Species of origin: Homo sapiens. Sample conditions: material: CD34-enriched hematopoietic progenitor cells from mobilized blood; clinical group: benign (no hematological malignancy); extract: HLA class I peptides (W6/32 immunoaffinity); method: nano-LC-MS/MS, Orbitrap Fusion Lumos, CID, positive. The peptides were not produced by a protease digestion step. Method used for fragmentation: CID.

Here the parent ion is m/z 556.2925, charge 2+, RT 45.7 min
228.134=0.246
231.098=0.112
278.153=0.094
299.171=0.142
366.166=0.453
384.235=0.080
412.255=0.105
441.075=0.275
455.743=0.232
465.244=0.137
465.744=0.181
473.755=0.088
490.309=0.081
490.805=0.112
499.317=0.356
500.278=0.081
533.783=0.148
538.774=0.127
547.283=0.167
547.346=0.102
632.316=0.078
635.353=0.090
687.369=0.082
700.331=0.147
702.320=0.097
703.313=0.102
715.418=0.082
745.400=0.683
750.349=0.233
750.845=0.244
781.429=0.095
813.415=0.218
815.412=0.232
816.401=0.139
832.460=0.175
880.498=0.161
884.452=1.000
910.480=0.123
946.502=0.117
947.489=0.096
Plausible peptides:
1. VQALKYENF (almost certain, 99%)
PTMs: none
Elemental formula: C52H78N12O15
Theoretical neutral mass: 1110.5710 Da
Backbone bonds with an ion: 5 of 8
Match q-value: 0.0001
Organism: Homo sapiens
Neutral mass: 1110.570 Da
Interpreted peaks: 228.134 b2 | 299.171 b3 | 412.255 b4 | 465.244 b8-NH3(2+) | 473.755 b8(2+) | 547.283 prec-H2O(2+) | 700.331 y5 | 813.415 y6 | 832.460 b7 | 884.452 y7 | 946.502 b8
Likely co-fragmented peptide: AEFQRLPSY [z=2] - 366.166 y3 | 632.316 b5 | 635.353 y5 | 745.400 b6 | 910.480 y7